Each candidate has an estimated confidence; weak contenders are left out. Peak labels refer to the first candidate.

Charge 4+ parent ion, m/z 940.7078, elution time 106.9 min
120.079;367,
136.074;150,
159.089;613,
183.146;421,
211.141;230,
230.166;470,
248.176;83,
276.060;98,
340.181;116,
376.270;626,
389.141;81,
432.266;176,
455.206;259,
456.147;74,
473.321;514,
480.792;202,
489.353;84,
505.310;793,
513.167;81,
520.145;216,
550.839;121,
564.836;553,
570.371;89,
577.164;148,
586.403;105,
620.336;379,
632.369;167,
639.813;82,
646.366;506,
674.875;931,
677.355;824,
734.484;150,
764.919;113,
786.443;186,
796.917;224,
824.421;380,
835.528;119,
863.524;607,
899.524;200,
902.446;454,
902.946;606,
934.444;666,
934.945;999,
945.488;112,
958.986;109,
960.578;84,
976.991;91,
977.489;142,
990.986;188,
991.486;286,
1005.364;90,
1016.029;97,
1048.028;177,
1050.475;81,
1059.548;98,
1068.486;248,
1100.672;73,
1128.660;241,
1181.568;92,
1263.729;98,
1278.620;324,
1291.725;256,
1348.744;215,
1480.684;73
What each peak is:
376.270	y1
505.310	y2
620.336	y3
677.355	y4
824.421	y5
1068.486	y7
1181.568	y8
1278.620	y9
639.813	y9++
1480.684	y11
734.484	b2
863.524	b3
432.266	b3++
960.578	b4
480.792	b4++
1128.660	b6
564.836	b6++
1291.725	b7
646.366	b7++
1348.744	b8
674.875	b8++
796.917	b10++
934.444	b12++
990.986	b13++
1050.475	y7-H2O
835.528	a3
1100.672	a6
1263.729	a7
183.146	internal-PL-CO
211.141	internal-PL
276.060	internal-C[Carbamidomethyl]D
340.181	internal-PLE
389.141	internal-C[Carbamidomethyl]DI
455.206	internal-DPLE
520.145	internal-PM[Oxidation]C[Carbamidomethyl]D
120.079	imm. F
136.074	imm. Y
159.089	imm. W
230.166	tag ion
934.945	b12++ iso1
991.486	b13++ iso1
Match: [TMT6plex]-FK[TMT6plex]EPPAYGPM[Oxidation]C[Carbamidomethyl]DILWSDPLEDFGN[Deamidated]EK[TMT6plex]
Probability correct: 95%
Competing matches: none in contention
PTMs: a TMT 6/10/11-plex tag on the N-terminus, a TMT 6/10/11-plex tag on K2, oxidation on M10, carbamidomethylation on C11, deamidation on N24 and a TMT 6/10/11-plex tag on K26 | Monoisotopic mass: 3758.8457 Da | Mass error: -11.6 ppm | Matched intensity: 77% | Cleavages seen: 18 of 25 | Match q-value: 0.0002 | Protein's organism: Mus musculus | Precursor neutral mass: 3758.802 Da

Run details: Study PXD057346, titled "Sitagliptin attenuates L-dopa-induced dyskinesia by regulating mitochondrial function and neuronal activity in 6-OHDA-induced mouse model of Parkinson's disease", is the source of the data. Organism(s): Mus musculus. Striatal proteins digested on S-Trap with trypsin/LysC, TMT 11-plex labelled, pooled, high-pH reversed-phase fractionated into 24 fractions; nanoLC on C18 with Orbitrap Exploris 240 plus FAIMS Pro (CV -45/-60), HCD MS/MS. The sample: run type: fraction series; material: striatum; mixed conditions: vehicle + L-dopa and sitagliptin + L-dopa; fraction: fraction 03. Protein cleavage by trypsin. Measured on Orbitrap Exploris 240 (HCD).